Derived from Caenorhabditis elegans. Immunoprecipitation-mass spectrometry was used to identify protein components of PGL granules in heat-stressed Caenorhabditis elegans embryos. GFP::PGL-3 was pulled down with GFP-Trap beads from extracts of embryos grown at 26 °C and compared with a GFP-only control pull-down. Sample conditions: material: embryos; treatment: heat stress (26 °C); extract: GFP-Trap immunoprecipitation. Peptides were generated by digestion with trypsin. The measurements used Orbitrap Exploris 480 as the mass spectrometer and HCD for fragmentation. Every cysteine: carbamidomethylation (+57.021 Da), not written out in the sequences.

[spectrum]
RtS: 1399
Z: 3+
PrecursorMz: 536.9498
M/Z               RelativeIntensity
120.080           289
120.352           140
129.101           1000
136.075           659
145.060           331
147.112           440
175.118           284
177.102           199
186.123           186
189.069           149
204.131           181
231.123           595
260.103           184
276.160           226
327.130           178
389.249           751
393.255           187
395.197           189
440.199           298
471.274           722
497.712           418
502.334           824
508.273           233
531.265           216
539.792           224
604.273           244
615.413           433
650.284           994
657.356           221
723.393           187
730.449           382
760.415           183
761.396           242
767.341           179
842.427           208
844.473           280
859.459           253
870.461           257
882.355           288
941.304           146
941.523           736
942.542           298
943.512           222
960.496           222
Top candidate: SGEEKHPNDLLLTR, 99%
Mods: none; Precursor error: +0.5 ppm; Share of listed intensity explained: 51%; Bonds covered: 11 of 13; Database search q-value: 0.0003; Species: Caenorhabditis elegans; Residues the ladder does not order: E3-K5
Ions assigned: 175.118 -> y1; 276.160 -> y2; 389.249 -> y3; 502.334 -> y4; 615.413 -> y5; 730.449 -> y6; 844.473 -> y7; 941.523 -> y8; 471.274 -> y8++; 539.792 -> y9++; 761.396 -> y13++; 145.060 -> b2; 440.199 -> b8++; 497.712 -> b9++; 186.123 -> y3-H2O++; 650.284 -> b6-H2O; 531.265 -> p-NH3+++; 327.130 -> PND internal